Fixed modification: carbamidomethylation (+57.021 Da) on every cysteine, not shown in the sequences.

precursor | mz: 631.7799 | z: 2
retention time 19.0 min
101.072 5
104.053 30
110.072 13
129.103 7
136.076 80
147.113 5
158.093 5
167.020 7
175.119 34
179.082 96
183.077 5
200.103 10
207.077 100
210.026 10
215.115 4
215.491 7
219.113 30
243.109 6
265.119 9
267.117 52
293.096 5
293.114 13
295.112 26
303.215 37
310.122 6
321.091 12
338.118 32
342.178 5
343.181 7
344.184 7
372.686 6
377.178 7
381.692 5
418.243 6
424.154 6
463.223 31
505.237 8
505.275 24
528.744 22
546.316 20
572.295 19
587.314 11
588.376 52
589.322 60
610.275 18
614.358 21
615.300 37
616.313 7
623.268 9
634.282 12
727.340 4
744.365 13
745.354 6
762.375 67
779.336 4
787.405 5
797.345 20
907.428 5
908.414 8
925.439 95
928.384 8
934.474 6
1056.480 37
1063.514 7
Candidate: [+43.0058]-YMYEQSDRK
Confidence: leaning, 80%
Labelled peaks:
147.11	y1
303.22	y2
418.24	y3
505.28	y4
762.38	y6
381.69	y6++
925.44	y7
463.22	y7++
1056.48	y8
528.74	y8++
207.08	b1
338.12	b2
129.10	y1-H2O
616.31	y5-NH3
744.37	y6-H2O
745.35	y6-NH3
372.69	y6-H2O++
907.43	y7-H2O
908.41	y7-NH3
179.08	a1
310.12	a2
623.27	p-NH3++
265.12	internal YE-CO
267.12	internal MY-CO
293.11	internal YE
295.11	internal MY
424.15	internal MYE
101.07	Q immonium
104.05	M immonium
136.08	Y immonium

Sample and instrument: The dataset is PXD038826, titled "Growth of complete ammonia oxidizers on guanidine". The analysed material came from Candidatus Nitrospira inopinata. Digest: trypsin. The peptide ions were fragmented by HCD; the mass spectrometer was Q Exactive HF.